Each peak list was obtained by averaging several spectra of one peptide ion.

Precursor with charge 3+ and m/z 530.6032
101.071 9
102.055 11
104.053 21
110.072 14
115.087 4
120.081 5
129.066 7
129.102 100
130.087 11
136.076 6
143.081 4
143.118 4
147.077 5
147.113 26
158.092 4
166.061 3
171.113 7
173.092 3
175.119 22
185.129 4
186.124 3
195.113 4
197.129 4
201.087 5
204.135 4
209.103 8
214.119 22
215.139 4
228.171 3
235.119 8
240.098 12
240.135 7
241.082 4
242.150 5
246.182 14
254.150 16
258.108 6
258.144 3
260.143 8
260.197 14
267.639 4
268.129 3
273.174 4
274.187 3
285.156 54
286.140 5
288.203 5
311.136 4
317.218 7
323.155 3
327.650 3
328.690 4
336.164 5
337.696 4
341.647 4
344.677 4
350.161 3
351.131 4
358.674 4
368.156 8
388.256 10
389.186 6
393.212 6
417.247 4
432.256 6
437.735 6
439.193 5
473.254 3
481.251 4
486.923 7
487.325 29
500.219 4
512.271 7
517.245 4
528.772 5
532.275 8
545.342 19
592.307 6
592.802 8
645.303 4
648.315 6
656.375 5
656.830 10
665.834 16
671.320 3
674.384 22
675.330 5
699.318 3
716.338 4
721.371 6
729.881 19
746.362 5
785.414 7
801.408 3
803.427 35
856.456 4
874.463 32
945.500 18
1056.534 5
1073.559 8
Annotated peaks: Imm-Q (101.071); Imm-E (102.055); Imm-M (104.053); y1-H2O (129.102); y1-NH3 (130.087); y1 (147.113); y2-H2O (258.144); b2 (260.143); y4++ (273.174); b5++ (323.155); y5-H2O++ (328.690); y5++ (337.696); b6-NH3++ (350.161); b6++ (358.674); b3 (389.186); y6-H2O++ (393.212); y3 (432.256); y7++ (437.735); y8++ (473.254); y12+++ (486.923); b4-NH3 (500.219); b4 (517.245); y9-NH3++ (528.772); y4 (545.342); y10-H2O++ (592.307); y10-NH3++ (592.802); b5 (645.303); y5-H2O (656.375); y11-H2O++ (656.830); y11++ (665.834); y5 (674.384); b6-NH3 (699.318); b6 (716.338); y12-NH3++ (721.371); y12++ (729.881); y6-H2O (785.414); y6 (803.427); y7-H2O (856.456); y7 (874.463); y8 (945.500); y9-NH3 (1056.534); y9 (1073.559)
Proposed peptide: MKEQQAAEELREK
Assignment confidence: firm, 99%
Molecular formula: C65H112N20O24S
Calculated mass: 1588.7879 Da
Share of listed intensity explained: 53%
From protein: Tol-Pal system protein TolA (tolA, P19934)
Residues: 83-95
Taxon: Escherichia coli

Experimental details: The sample originates from Escherichia coli. Spectra were acquired by HCD fragmentation.